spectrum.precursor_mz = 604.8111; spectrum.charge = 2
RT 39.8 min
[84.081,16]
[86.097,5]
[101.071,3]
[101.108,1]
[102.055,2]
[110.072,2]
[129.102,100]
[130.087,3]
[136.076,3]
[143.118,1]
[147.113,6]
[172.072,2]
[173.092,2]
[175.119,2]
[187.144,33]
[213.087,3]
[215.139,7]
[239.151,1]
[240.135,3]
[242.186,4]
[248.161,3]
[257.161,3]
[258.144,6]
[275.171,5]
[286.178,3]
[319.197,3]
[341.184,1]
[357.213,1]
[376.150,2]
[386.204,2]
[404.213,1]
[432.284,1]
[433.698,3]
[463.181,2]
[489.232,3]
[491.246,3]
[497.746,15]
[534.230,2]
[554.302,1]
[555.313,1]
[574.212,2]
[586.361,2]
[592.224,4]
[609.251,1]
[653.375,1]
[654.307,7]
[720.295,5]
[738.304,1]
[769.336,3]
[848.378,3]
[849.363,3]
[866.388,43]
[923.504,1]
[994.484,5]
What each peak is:
  147.113 y1
  275.171 y2
  404.213 y3
  491.246 y4
  654.307 y5
  769.336 y6
  866.388 y7
  433.698 y7++
  994.484 y8
  497.746 y8++
  215.139 b2
  555.313 b5
  129.102 y1-H2O
  130.087 y1-NH3
  257.161 y2-H2O
  258.144 y2-NH3
  386.204 y3-H2O
  848.378 y7-H2O
  849.363 y7-NH3
  489.232 y8-NH3++
  187.144 a2
  213.087 internal-PD
  242.186 internal-LK
  341.184 internal-KPD
  376.150 internal-PDY
  463.181 internal-PDYS
  592.224 internal-PDYSE
  84.081 K-NH3 immonium
  86.097 L/I immonium
  101.071 Q immonium
  101.108 K immonium
  102.055 E immonium
  136.076 Y immonium
Top hit: TLKPDYSEQK, probability 0.99
Modifications: none; Theoretical neutral mass: 1207.6085 Da; Error: -0.7 ppm; Explained intensity: 88%; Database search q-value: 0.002; Protein's organism: Mus musculus; Precursor neutral mass: 1207.608 Da; Termini: one end was not made by the enzyme

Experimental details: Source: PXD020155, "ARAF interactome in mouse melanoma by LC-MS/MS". The sample analysed here came from Mus musculus. Conditions of this sample: strain: NRAS-mutated mouse melanoma cells; material: cultured melanoma cells; medium: HAM F-12 with 10% fetal bovine serum; extract: anti-ARAF immunoprecipitation, on-bead tryptic digest. Cleavage enzyme: trypsin. Setup: Q Exactive HF-X, HCD.